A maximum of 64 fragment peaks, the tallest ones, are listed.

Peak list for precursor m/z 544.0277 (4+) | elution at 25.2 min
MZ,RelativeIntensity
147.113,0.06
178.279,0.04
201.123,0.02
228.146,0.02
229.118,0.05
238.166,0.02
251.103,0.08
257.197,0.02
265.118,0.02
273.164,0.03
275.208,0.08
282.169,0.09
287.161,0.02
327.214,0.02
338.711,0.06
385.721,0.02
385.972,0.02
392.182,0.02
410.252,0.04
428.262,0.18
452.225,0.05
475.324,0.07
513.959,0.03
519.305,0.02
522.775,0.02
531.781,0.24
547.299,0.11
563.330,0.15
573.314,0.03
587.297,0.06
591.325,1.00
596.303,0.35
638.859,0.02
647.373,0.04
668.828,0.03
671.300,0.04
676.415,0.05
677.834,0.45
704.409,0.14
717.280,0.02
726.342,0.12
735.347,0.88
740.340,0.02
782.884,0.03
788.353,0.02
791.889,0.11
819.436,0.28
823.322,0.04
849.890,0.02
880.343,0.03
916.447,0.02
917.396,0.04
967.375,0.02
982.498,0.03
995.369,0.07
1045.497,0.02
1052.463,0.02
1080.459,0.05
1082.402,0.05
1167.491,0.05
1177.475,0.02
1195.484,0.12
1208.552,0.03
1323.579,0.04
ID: ARVTYIDYEGRSDGDSIKK
Confidence: 99%
Other possibilities: nothing close
Modified residues: none | Formula: C93H149N27O33 | Precursor mass error: +0.3 ppm | Explained intensity: 79% | Bonds covered: 12 of 18 | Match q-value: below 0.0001 | Observed mass: 2172.082 Da | Residues the ladder does not order: A1-R2, G10-D13, G14-D15, S16-I17
Explained peaks: y1 = 147.11, y2 = 275.21, y4 = 475.32, y4++ = 238.17, y6 = 647.37, y10++ = 531.78, y11++ = 596.30, y12++ = 677.83, y12+++ = 452.23, y13++ = 735.35, y14++ = 791.89, b2 = 228.15, b3 = 327.21, b4 = 428.26, b5 = 591.33, b6 = 704.41, b7 = 819.44, b8 = 982.50, b15++ = 849.89, y2-H2O = 257.20, y10-H2O++ = 522.78, y11-H2O++ = 587.30, y12-H2O++ = 668.83, y13-H2O++ = 726.34, y14-H2O++ = 782.88, b4-H2O = 410.25, b5-H2O = 573.31, b5-H2O++ = 287.16, a5 = 563.33, a6 = 676.42, VT internal = 201.12, ID internal = 229.12, TY internal = 265.12, YID internal = 392.18

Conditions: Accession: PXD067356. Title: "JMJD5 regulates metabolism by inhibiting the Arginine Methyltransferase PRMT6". Organisms in this study: Homo sapiens and Mus musculus. The protease used was trypsin. Fragmentation: HCD; instrument: Orbitrap Fusion Lumos.